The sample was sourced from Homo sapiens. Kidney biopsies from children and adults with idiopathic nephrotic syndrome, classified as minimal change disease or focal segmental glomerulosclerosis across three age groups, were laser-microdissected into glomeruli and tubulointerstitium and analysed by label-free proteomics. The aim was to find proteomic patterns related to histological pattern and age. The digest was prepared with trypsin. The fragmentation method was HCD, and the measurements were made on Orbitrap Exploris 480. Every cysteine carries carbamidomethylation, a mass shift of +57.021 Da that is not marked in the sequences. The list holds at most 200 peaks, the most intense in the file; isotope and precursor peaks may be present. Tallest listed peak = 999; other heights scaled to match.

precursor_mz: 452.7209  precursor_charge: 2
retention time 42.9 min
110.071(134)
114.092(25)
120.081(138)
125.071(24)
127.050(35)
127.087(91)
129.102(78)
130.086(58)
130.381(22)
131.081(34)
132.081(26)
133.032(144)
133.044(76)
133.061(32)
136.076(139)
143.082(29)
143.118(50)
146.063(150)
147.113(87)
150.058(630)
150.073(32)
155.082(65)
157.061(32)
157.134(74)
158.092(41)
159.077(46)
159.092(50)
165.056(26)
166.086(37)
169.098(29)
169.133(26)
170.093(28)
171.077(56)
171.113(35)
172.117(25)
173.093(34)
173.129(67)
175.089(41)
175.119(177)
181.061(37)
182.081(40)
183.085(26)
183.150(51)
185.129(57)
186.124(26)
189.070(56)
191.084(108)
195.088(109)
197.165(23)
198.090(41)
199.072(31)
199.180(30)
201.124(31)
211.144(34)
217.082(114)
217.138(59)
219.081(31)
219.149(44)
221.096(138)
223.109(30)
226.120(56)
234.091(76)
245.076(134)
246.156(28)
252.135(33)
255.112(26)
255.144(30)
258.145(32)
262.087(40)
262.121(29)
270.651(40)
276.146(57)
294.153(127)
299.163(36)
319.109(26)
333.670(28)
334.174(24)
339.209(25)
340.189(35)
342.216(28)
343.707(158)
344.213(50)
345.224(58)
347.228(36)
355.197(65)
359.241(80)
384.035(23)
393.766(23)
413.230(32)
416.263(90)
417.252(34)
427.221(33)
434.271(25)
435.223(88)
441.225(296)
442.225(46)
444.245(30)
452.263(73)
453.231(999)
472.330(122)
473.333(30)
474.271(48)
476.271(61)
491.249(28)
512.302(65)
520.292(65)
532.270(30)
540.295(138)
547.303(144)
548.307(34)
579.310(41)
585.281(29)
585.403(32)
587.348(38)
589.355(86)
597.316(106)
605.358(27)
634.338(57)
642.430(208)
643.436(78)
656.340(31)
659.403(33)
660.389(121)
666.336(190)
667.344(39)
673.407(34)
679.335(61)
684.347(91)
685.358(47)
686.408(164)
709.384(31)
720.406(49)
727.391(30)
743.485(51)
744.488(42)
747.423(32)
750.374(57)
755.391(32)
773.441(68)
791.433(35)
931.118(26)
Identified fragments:
- Imm-H, 110.071
- Imm-F, 120.081
- y1, 150.058
- b2, 195.088
- y2, 221.096
- b5++, 270.651
- b3-H2O, 276.146
- b3, 294.153
- b6++, 299.163
- b7-H2O++, 333.670
- b7-H2O++ iso1, 334.174
- a4, 413.230
- b4, 441.225
- b4 iso1, 442.225
- a5, 512.302
- b5, 540.295
- b6-H2O, 579.310
- b6, 597.316
- b7-H2O, 666.336
- b7-H2O iso1, 667.344
- b7, 684.347
- a8, 727.391
- b8, 755.391
First choice: HGVFVGSAM
ID confidence: 99%
Elemental formula: C40H61N11O11S
Precursor mass error: -0.0 ppm
Species: Homo sapiens
Measured neutral mass: 903.427 Da